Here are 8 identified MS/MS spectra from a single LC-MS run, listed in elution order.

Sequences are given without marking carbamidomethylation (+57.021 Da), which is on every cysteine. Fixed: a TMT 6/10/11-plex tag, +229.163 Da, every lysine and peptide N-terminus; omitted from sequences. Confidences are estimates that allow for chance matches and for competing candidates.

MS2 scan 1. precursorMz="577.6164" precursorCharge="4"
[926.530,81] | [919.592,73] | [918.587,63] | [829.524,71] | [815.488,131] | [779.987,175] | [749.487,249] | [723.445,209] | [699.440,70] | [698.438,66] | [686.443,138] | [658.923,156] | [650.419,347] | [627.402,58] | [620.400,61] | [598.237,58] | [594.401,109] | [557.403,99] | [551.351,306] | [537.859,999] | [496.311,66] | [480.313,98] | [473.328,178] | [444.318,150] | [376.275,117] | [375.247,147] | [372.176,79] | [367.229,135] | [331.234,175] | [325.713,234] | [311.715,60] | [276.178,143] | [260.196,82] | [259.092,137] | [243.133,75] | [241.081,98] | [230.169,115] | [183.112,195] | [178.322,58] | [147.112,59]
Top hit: HIAVVLEEIPKLMK [0.99]
Mods: only the fixed ones | Precursor error: -0.1 ppm | Intensity explained: 71% | Bonds covered: 11 of 13 | Residues the ladder does not order: P10-K11, L12-M13
Identified fragments:
[926.530,81] = unknown | [919.592,73] = unknown | [918.587,63] = unknown | [829.524,71] = y_10^2+ | [815.488,131] = unknown | [779.987,175] = y_9^2+ | [749.487,249] = b_5 | [723.445,209] = y_8^2+ | [699.440,70] = int PKLM | [698.438,66] = unknown | [686.443,138] = unknown | [658.923,156] = y_7^2+ | [650.419,347] = b_4 | [627.402,58] = unknown | [620.400,61] = y_3 | [598.237,58] = unknown | [594.401,109] = y_6^2+ | [557.403,99] = unknown | [551.351,306] = b_3 | [537.859,999] = y_5^2+ | [496.311,66] = b_7^2+ | [480.313,98] = b_2 | [473.328,178] = unknown | [444.318,150] = unknown | [376.275,117] = y_1 | [375.247,147] = b_5^2+ | [372.176,79] = int LEE | [367.229,135] = b_1 | [331.234,175] = unknown | [325.713,234] = b_4^2+ | [311.715,60] = unknown | [276.178,143] = b_3^2+ | [260.196,82] = unknown | [259.092,137] = int EE | [243.133,75] = int LE | [241.081,98] = int EE-H2O | [230.169,115] = intact tag | [183.112,195] = unknown | [178.322,58] = unknown | [147.112,59] = unknown

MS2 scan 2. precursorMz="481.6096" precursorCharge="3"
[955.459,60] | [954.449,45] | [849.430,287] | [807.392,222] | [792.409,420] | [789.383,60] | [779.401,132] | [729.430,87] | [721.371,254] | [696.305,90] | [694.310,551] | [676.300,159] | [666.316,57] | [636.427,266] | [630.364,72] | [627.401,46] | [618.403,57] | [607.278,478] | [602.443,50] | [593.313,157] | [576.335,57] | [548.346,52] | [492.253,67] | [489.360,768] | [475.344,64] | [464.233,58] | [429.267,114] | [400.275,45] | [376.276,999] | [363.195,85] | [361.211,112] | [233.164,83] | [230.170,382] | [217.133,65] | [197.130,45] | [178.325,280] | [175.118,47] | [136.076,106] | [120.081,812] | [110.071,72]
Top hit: MMDSLFLK [0.99]
Mods: only the fixed ones | Precursor error: -0.6 ppm | Intensity explained: 64% | Bonds covered: 7 of 7 | Residues the ladder does not order: none
Identified fragments:
[955.459,60] = unknown | [954.449,45] = unknown | [849.430,287] = unknown | [807.392,222] = b_5 | [792.409,420] = unknown | [789.383,60] = b_5-H2O | [779.401,132] = a_5 | [729.430,87] = unknown | [721.371,254] = unknown | [696.305,90] = unknown | [694.310,551] = b_4 | [676.300,159] = b_4-H2O | [666.316,57] = a_4 | [636.427,266] = y_3 | [630.364,72] = unknown | [627.401,46] = unknown | [618.403,57] = unknown | [607.278,478] = b_3 | [602.443,50] = unknown | [593.313,157] = unknown | [576.335,57] = unknown | [548.346,52] = unknown | [492.253,67] = b_2 | [489.360,768] = y_2 | [475.344,64] = unknown | [464.233,58] = unknown | [429.267,114] = unknown | [400.275,45] = unknown | [376.276,999] = y_1 | [363.195,85] = unknown | [361.211,112] = b_1 | [233.164,83] = unknown | [230.170,382] = intact tag | [217.133,65] = unknown | [197.130,45] = unknown | [178.325,280] = unknown | [175.118,47] = unknown | [136.076,106] = unknown | [120.081,812] = imm. F | [110.071,72] = unknown

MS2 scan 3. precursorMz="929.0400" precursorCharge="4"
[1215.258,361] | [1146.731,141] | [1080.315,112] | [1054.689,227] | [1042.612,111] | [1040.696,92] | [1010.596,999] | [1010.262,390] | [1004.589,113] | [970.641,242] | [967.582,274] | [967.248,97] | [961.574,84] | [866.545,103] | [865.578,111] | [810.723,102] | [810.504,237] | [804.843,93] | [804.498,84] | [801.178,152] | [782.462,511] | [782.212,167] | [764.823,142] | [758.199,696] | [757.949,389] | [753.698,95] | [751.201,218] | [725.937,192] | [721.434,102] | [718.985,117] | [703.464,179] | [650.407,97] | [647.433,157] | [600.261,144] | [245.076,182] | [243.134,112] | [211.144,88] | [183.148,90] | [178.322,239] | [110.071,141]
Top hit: VKPTLIAVRPPVPLPAPSHPASTNEPIVLED [0.90]
Mods: only the fixed ones | Precursor error: -0.7 ppm | Intensity explained: 55% | Bonds covered: 11 of 30 | Residues the ladder does not order: V1-R9, P10-V12, P13-L14, P15-A16, P17-S18, P20-A21, S22-N24, V28-D31
Identified fragments:
[1215.258,361] = b_19^2+ | [1146.731,141] = b_18^2+ | [1080.315,112] = b_27^3+ | [1054.689,227] = b_16^2+ | [1042.612,111] = b_26^3+ | [1040.696,92] = unknown | [1010.596,999] = b_25^3+ M+1 | [1010.262,390] = b_25^3+ | [1004.589,113] = unknown | [970.641,242] = b_14^2+ | [967.582,274] = b_24^3+ M+1 | [967.248,97] = b_24^3+ | [961.574,84] = unknown | [866.545,103] = b_21^3+ | [865.578,111] = b_12^2+ | [810.723,102] = unknown | [810.504,237] = b_19^3+ | [804.843,93] = unknown | [804.498,84] = unknown | [801.178,152] = unknown | [782.462,511] = unknown | [782.212,167] = unknown | [764.823,142] = b_18^3+ | [758.199,696] = unknown | [757.949,389] = unknown | [753.698,95] = unknown | [751.201,218] = unknown | [725.937,192] = unknown | [721.434,102] = unknown | [718.985,117] = b_9^2+ | [703.464,179] = b_16^3+ | [650.407,97] = unknown | [647.433,157] = b_14^3+ | [600.261,144] = int PASTNE | [245.076,182] = y_2-H2O | [243.134,112] = unknown | [211.144,88] = unknown | [183.148,90] = unknown | [178.322,239] = unknown | [110.071,141] = imm. H

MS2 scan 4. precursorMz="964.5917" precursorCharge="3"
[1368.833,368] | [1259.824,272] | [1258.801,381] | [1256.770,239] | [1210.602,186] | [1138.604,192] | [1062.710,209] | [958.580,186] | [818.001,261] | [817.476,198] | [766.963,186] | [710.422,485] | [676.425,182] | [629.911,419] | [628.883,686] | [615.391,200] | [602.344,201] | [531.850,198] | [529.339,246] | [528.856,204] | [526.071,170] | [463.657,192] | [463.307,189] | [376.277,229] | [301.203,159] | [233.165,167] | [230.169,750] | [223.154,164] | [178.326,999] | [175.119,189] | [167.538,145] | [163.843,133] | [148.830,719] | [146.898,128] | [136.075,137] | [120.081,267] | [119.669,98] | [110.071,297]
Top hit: GKALEVAEYLTPVLKESK [0.90]
Mods: only the fixed ones | Precursor error: -0.8 ppm | Intensity explained: 44% | Bonds covered: 7 of 17 | Residues the ladder does not order: G1-E8, P12-V13, L14-E16
Identified fragments:
[1368.833,368] = unknown | [1259.824,272] = unknown | [1258.801,381] = y_7 | [1256.770,239] = b_8 | [1210.602,186] = unknown | [1138.604,192] = unknown | [1062.710,209] = y_5 | [958.580,186] = p-H2O^3+ | [818.001,261] = unknown | [817.476,198] = b_11^2+ | [766.963,186] = b_10^2+ | [710.422,485] = b_9^2+ | [676.425,182] = unknown | [629.911,419] = y_7^2+ | [628.883,686] = b_8^2+ | [615.391,200] = unknown | [602.344,201] = unknown | [531.850,198] = y_5^2+ | [529.339,246] = unknown | [528.856,204] = unknown | [526.071,170] = unknown | [463.657,192] = unknown | [463.307,189] = y_2 | [376.277,229] = y_1 | [301.203,159] = unknown | [233.165,167] = unknown | [230.169,750] = intact tag | [223.154,164] = y_2-H2O^2+ | [178.326,999] = unknown | [175.119,189] = unknown | [167.538,145] = unknown | [163.843,133] = unknown | [148.830,719] = unknown | [146.898,128] = unknown | [136.075,137] = imm. Y | [120.081,267] = unknown | [119.669,98] = unknown | [110.071,297] = unknown

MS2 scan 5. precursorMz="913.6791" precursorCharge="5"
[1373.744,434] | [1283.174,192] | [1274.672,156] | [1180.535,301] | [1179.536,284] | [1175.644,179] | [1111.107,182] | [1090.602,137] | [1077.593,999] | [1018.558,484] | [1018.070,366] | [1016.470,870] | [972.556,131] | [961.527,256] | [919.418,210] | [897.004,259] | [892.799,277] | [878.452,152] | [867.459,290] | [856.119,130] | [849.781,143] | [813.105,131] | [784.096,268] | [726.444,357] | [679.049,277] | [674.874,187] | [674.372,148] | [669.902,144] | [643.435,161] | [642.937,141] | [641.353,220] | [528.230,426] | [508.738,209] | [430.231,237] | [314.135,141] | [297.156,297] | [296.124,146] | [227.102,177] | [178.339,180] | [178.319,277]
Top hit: EILHAMGKIPEDEIWQSEPESVDVPAQPITTTFLER [0.90]
Mods: only the fixed ones | Precursor error: -0.5 ppm | Intensity explained: 50% | Bonds covered: 10 of 35 | Residues the ladder does not order: E1-K8, P10-D12, Q16-E18, P19-V24, P25-Q27, P28-I29, T30-R36
Identified fragments:
[1373.744,434] = y_12 | [1283.174,192] = b_18^2+ | [1274.672,156] = b_18-NH3^2+ | [1180.535,301] = unknown | [1179.536,284] = unknown | [1175.644,179] = unknown | [1111.107,182] = b_15^2+ | [1090.602,137] = unknown | [1077.593,999] = y_9 | [1018.558,484] = unknown | [1018.070,366] = b_14^2+ | [1016.470,870] = unknown | [972.556,131] = unknown | [961.527,256] = b_13^2+ | [919.418,210] = unknown | [897.004,259] = b_12^2+ | [892.799,277] = unknown | [878.452,152] = unknown | [867.459,290] = y_7 | [856.119,130] = unknown | [849.781,143] = unknown | [813.105,131] = unknown | [784.096,268] = unknown | [726.444,357] = b_9^2+ | [679.049,277] = b_14^3+ | [674.874,187] = unknown | [674.372,148] = unknown | [669.902,144] = b_8^2+ | [643.435,161] = unknown | [642.937,141] = unknown | [641.353,220] = b_13^3+ | [528.230,426] = int PESVD | [508.738,209] = unknown | [430.231,237] = unknown | [314.135,141] = int SEP | [297.156,297] = int PAQ | [296.124,146] = int SEP-H2O | [227.102,177] = int PE | [178.339,180] = unknown | [178.319,277] = unknown

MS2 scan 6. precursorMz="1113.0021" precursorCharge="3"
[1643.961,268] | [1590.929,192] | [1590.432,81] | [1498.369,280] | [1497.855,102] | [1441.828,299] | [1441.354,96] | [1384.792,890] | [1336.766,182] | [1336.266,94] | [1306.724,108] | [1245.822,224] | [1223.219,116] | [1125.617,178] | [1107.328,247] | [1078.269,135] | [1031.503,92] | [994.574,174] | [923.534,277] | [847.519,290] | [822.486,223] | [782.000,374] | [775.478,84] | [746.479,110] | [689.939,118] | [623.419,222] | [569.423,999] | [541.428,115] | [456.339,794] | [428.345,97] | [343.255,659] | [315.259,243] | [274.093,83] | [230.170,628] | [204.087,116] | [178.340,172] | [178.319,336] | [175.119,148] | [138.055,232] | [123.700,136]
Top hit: IILPPEKELAMPGEDLKFNLILR [0.99]
Mods: only the fixed ones | Precursor error: -0.6 ppm | Intensity explained: 72% | Bonds covered: 12 of 22 | Residues the ladder does not order: P5-E6, K7-E8, P12-D15, L16-K17, F18-L22
Identified fragments:
[1643.961,268] = y_12 | [1590.929,192] = unknown | [1590.432,81] = unknown | [1498.369,280] = unknown | [1497.855,102] = unknown | [1441.828,299] = unknown | [1441.354,96] = unknown | [1384.792,890] = y_20^2+ | [1336.766,182] = y_19^2+ M+1 | [1336.266,94] = y_19^2+ | [1306.724,108] = unknown | [1245.822,224] = y_8 | [1223.219,116] = y_17^2+ | [1125.617,178] = unknown | [1107.328,247] = p-NH3^3+ | [1078.269,135] = unknown | [1031.503,92] = unknown | [994.574,174] = unknown | [923.534,277] = y_14^2+ | [847.519,290] = b_11^2+ | [822.486,223] = y_12^2+ | [782.000,374] = b_10^2+ | [775.478,84] = y_6 | [746.479,110] = b_9^2+ | [689.939,118] = b_8^2+ | [623.419,222] = y_8^2+ | [569.423,999] = b_3 | [541.428,115] = a_3 | [456.339,794] = b_2 | [428.345,97] = a_2 | [343.255,659] = b_1 | [315.259,243] = a_1 | [274.093,83] = unknown | [230.170,628] = intact tag | [204.087,116] = unknown | [178.340,172] = unknown | [178.319,336] = unknown | [175.119,148] = y_1 | [138.055,232] = unknown | [123.700,136] = unknown

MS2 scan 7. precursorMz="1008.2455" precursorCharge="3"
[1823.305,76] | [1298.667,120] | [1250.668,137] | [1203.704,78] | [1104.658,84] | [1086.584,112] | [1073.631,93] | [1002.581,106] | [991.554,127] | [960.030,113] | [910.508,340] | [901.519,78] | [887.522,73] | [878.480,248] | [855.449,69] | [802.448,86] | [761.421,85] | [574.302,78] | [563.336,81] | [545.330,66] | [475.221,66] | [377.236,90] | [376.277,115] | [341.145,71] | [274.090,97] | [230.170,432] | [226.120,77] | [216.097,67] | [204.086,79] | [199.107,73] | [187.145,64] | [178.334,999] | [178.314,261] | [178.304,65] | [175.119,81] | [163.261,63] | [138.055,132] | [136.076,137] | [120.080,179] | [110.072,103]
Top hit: FVSISDLLVPKDLGTESQIFISR [0.90]
Mods: only the fixed ones | Precursor error: -0.3 ppm | Intensity explained: 41% | Bonds covered: 8 of 22 | Residues the ladder does not order: V2-S3, I4-D6, P10-D12, L13-S22
Identified fragments:
[1823.305,76] = unknown | [1298.667,120] = unknown | [1250.668,137] = y_11 | [1203.704,78] = b_9 | [1104.658,84] = b_8 | [1086.584,112] = unknown | [1073.631,93] = unknown | [1002.581,106] = p-NH3^3+ | [991.554,127] = b_7 | [960.030,113] = y_15^2+ | [910.508,340] = y_14^2+ | [901.519,78] = y_14-H2O^2+ | [887.522,73] = unknown | [878.480,248] = b_6 | [855.449,69] = unknown | [802.448,86] = unknown | [761.421,85] = unknown | [574.302,78] = unknown | [563.336,81] = b_3 | [545.330,66] = b_3-H2O | [475.221,66] = unknown | [377.236,90] = b_1 | [376.277,115] = unknown | [341.145,71] = unknown | [274.090,97] = unknown | [230.170,432] = intact tag | [226.120,77] = unknown | [216.097,67] = unknown | [204.086,79] = unknown | [199.107,73] = unknown | [187.145,64] = unknown | [178.334,999] = unknown | [178.314,261] = unknown | [178.304,65] = unknown | [175.119,81] = y_1 | [163.261,63] = unknown | [138.055,132] = unknown | [136.076,137] = unknown | [120.080,179] = imm. F | [110.072,103] = unknown

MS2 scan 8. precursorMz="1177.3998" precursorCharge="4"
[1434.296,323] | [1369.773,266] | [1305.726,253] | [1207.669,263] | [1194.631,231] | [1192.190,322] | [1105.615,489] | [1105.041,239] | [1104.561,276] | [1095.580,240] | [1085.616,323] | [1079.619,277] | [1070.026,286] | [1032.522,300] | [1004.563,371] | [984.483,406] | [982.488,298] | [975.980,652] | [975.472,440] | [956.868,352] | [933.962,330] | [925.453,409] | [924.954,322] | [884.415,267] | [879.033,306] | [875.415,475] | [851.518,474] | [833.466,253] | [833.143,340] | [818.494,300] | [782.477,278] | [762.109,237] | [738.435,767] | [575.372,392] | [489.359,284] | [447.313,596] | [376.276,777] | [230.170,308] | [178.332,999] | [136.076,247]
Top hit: RIPADTFAALKNPNAMLVNLEEPLASTYQDILYQAK [0.90]
Mods: only the fixed ones | Precursor error: -1.3 ppm | Intensity explained: 34% | Bonds covered: 10 of 35 | Residues the ladder does not order: R1-D5, T6-N12, P13-M16, L17-E21, P23-I31
Identified fragments:
[1434.296,323] = b_22^2+ | [1369.773,266] = b_21^2+ | [1305.726,253] = unknown | [1207.669,263] = unknown | [1194.631,231] = unknown | [1192.190,322] = unknown | [1105.615,489] = unknown | [1105.041,239] = unknown | [1104.561,276] = unknown | [1095.580,240] = unknown | [1085.616,323] = b_16^2+ | [1079.619,277] = unknown | [1070.026,286] = unknown | [1032.522,300] = unknown | [1004.563,371] = unknown | [984.483,406] = unknown | [982.488,298] = unknown | [975.980,652] = unknown | [975.472,440] = unknown | [956.868,352] = unknown | [933.962,330] = unknown | [925.453,409] = unknown | [924.954,322] = unknown | [884.415,267] = unknown | [879.033,306] = b_12^2+ | [875.415,475] = unknown | [851.518,474] = y_5 | [833.466,253] = unknown | [833.143,340] = unknown | [818.494,300] = unknown | [782.477,278] = b_5 | [762.109,237] = unknown | [738.435,767] = y_4 | [575.372,392] = y_3 | [489.359,284] = unknown | [447.313,596] = y_2 | [376.276,777] = y_1 | [230.170,308] = intact tag | [178.332,999] = unknown | [136.076,247] = imm. Y

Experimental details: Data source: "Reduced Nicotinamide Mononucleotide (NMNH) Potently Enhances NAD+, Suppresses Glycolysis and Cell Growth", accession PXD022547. Biological source: Homo sapiens. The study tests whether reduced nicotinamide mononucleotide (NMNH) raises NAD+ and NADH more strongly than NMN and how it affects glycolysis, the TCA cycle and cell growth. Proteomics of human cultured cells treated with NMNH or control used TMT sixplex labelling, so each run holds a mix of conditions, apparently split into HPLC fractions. Sample details: material: cultured cells. The protein sample was treated with trypsin for digestion. MS instrument: Orbitrap Fusion Lumos | fragmentation: HCD.